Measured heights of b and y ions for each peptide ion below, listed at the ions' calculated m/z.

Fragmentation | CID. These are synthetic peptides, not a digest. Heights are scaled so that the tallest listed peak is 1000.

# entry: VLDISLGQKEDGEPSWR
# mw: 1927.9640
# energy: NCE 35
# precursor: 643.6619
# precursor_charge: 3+
# MZ,rel. int.,label
181.103,1,y2^2
213.160,62,b2
273.145,106,y4^2
328.187,100,b3
361.198,16,y2
366.177,12,y6^2
441.271,72,b4
448.230,30,y3
477.785,19,b9^2
488.212,6,y8^2
528.303,74,b5
542.306,96,b10^2
545.283,580,y4
552.259,125,y9^2
599.819,108,b11^2
616.289,109,y10^2
628.330,68,b12^2
674.326,28,y5
692.851,441,b13^2
698.408,25,b7
701.341,110,y12^2
731.347,115,y6
741.378,21,b14^2
744.857,302,y13^2
784.894,17,b15^2
801.400,156,y14^2
826.467,54,b8
846.374,104,y7
858.913,1000,y15^2
877.933,14,b16^2
954.562,13,b9
975.417,65,y8
1083.604,14,b10
1103.512,9,y9
1198.631,7,b11
1255.653,3,b12
1384.695,30,b13
$$$$

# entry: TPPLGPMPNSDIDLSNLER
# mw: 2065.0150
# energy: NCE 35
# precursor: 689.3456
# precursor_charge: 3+
# MZ,rel. int.,label
199.108,19,b2
209.126,3,y3^2
266.148,15,y4^2
296.160,48,b3
304.162,121,y2
366.206,71,y6^2
409.245,128,b4
417.246,143,y3
466.266,125,b5
480.261,92,y8^2
531.289,319,y4
537.775,52,y9^2
563.319,79,b6
581.291,458,y10^2
618.321,1000,y5
638.312,72,y11^2
694.359,446,b7
731.405,408,y6
752.359,78,y13^2
800.885,146,y14^2
829.396,150,y15^2
846.432,709,y7
885.938,38,y16^2
905.455,83,b9
934.465,187,y17^2
959.516,111,y8
992.487,31,b10
1074.543,22,y9
1107.514,85,b11
1161.575,24,y10
1220.598,10,b12
1275.618,8,y11
1335.625,26,b13
1448.709,2,b14
$$$$

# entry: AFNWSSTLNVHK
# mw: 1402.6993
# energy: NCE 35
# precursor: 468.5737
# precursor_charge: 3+
# MZ,rel. int.,label
147.113,25,y1
192.124,109,y3^2
219.113,831,b2
249.145,14,y4^2
284.172,67,y2
305.687,22,y5^2
333.156,155,b3
356.211,34,y6^2
383.240,31,y3
399.727,88,y7^2
443.243,609,y8^2
497.283,132,y4
519.235,92,b4
606.267,17,b5
610.367,53,y5
629.304,60,b11^2
666.838,1000,y11^2
693.299,7,b6
711.415,40,y6
794.347,8,b7
798.447,88,y7
885.479,259,y8
907.431,3,b8
1021.474,2,b9
1071.558,6,y9
1120.542,1,b10
$$$$

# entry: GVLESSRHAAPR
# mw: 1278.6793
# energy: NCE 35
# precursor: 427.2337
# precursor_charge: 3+
# MZ,rel. int.,label
157.097,36,b2
172.108,1,y3^2
175.119,5,y1
207.627,1,y4^2
270.181,29,b3
272.172,8,y2
276.156,12,y5^2
343.209,21,y3
354.207,13,y6^2
397.723,76,y7^2
399.224,19,b4
414.246,33,y4
433.728,10,b8^2
441.239,326,y8^2
469.246,27,b9^2
486.256,5,b5
504.765,11,b10^2
505.760,443,y9^2
551.305,15,y5
553.291,28,b11^2
562.302,1000,y10^2
573.288,6,b6
611.836,4,y11^2
707.406,1,y6
729.389,5,b7
794.438,1,y7
866.448,1,b8
1008.522,1,b10
1105.575,1,b11
$$$$

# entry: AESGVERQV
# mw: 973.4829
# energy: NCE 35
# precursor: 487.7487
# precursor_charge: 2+
# MZ,rel. int.,label
201.087,423,b2
246.145,40,y2
266.148,2,y4^2
288.119,122,b3
315.682,29,y5^2
344.193,2,y6^2
345.140,38,b4
365.180,54,b7^2
387.709,418,y7^2
402.246,245,y3
429.209,595,b8^2
444.209,312,b5
452.230,56,y8^2
531.289,809,y4
573.251,93,b6
630.357,130,y5
687.378,267,y6
729.353,141,b7
774.410,1000,y7
857.411,73,b8
903.453,2,y8
$$$$

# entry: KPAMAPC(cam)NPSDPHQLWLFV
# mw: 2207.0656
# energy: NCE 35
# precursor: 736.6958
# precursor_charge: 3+
# MZ,rel. int.,label
226.155,4,b2
265.155,1000,y2
378.239,219,y3
428.233,123,b4
435.702,91,b8^2
484.228,32,b9^2
499.270,259,b5
520.290,85,y8^2
527.744,173,b10^2
564.318,202,y4
577.803,29,y9^2
585.258,624,b11^2
621.319,15,y10^2
633.784,28,b12^2
669.846,454,y11^2
677.402,43,y5
702.313,94,b13^2
756.353,68,b7
766.343,53,b14^2
855.409,105,y14^2
870.396,259,b8
942.520,14,y7
956.448,20,y16^2
991.966,41,y17^2
1039.572,276,y8
1040.493,201,y18^2
1054.481,39,b10
1154.599,123,y9
1169.508,124,b11
1241.631,22,y10
1338.684,45,y11
1452.727,3,y12
$$$$

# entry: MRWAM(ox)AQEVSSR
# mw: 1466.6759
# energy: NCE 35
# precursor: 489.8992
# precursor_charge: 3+
# MZ,rel. int.,label
175.095,46,y3^2
175.119,46,y1
224.629,10,y4^2
262.151,103,y2
273.136,16,b4^2
288.149,84,b2
289.151,39,y5^2
346.654,264,b5^2
349.183,520,y3
353.180,52,y6^2
382.173,187,b6^2
388.698,108,y7^2
446.202,880,b7^2
448.251,871,y4
462.216,407,y8^2
474.228,72,b3
497.735,19,y9^2
510.723,1000,b8^2
545.265,127,b4
560.257,544,b9^2
577.294,854,y5
590.774,125,y10^2
603.773,96,b10^2
647.289,63,b11^2
668.825,59,y11^2
692.301,227,b5
705.353,122,y6
763.338,116,b6
776.390,94,y7
891.396,61,b7
923.425,4,y8
1020.439,19,b8
1206.539,1,b10
$$$$

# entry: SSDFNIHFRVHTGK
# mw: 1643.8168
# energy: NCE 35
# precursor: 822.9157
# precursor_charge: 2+
# MZ,rel. int.,label
290.098,34,b3
305.182,153,y3
401.180,14,b7^2
437.167,32,b4
442.241,99,y4
474.714,12,b8^2
491.272,38,y8^2
541.309,96,y5
547.815,48,y9^2
551.210,74,b5
602.299,34,b10^2
604.836,100,y10^2
664.294,147,b6
670.828,232,b11^2
678.370,1000,y11^2
697.410,341,y6
721.352,313,b12^2
735.884,191,y12^2
749.863,564,b13^2
779.400,109,y13^2
801.353,438,b7
844.479,385,y7
948.421,220,b8
981.538,712,y8
1094.622,117,y9
1104.522,186,b9
1203.591,288,b10
1208.665,54,y10
1340.649,327,b11
1355.733,8,y11
1441.697,22,b12
1470.760,4,y12
1498.719,8,b13
1557.792,1,y13
$$$$

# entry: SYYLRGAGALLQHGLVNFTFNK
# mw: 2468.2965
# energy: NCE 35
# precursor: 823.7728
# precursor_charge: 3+
# MZ,rel. int.,label
251.103,12,b2
255.140,8,y4^2
261.156,87,y2
342.179,8,b5^2
406.208,2,b7^2
408.224,102,y3
414.166,27,b3
435.229,11,y7^2
470.238,38,b9^2
509.272,146,y4
520.282,22,y9^2
526.780,76,b10^2
527.250,76,b4
583.322,66,b11^2
588.812,304,y10^2
647.351,69,b12^2
656.340,95,y5
683.351,99,b5
709.383,186,y12^2
715.881,436,b13^2
740.373,48,b6
744.391,729,b14^2
765.925,34,y13^2
770.383,354,y6
800.933,680,b15^2
801.444,680,y14^2
811.410,72,b7
829.954,9,y15^2
850.468,605,b16^2
865.473,27,y16^2
868.431,38,b8
869.452,355,y7
893.984,53,y17^2
907.489,423,b17^2
939.468,201,b9
981.023,167,b18^2
982.536,270,y8
1028.576,67,y19^2
1031.547,379,b19^2
1039.557,1000,y9
1052.552,377,b10
1105.081,357,b20^2
1110.108,34,y20^2
1162.103,548,b21^2
1165.636,374,b11
1176.616,425,y10
1191.640,35,y21^2
1293.695,650,b12
1304.675,75,y11
1417.759,18,y12
1430.754,32,b13
1487.775,8,b14
1530.843,3,y13
1600.859,21,b15
1601.880,15,y14
1658.901,3,y15
1699.928,4,b16
1813.971,1,b17
1943.061,1,y18
$$$$

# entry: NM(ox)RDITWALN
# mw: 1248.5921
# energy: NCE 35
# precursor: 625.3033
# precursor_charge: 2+
# MZ,rel. int.,label
246.145,110,y2
262.086,6,b2
317.182,117,y3
374.176,2,b6^2
418.187,14,b3
467.216,22,b7^2
494.764,19,y8^2
502.735,618,b8^2
503.261,618,y4
533.214,23,b4
559.277,1000,b9^2
568.282,17,y9^2
604.309,139,y5
646.298,159,b5
717.393,9,y6
747.345,183,b6
832.420,8,y7
933.425,391,b7
988.521,29,y8
1004.462,381,b8
1117.546,135,b9
1135.556,1,y9
$$$$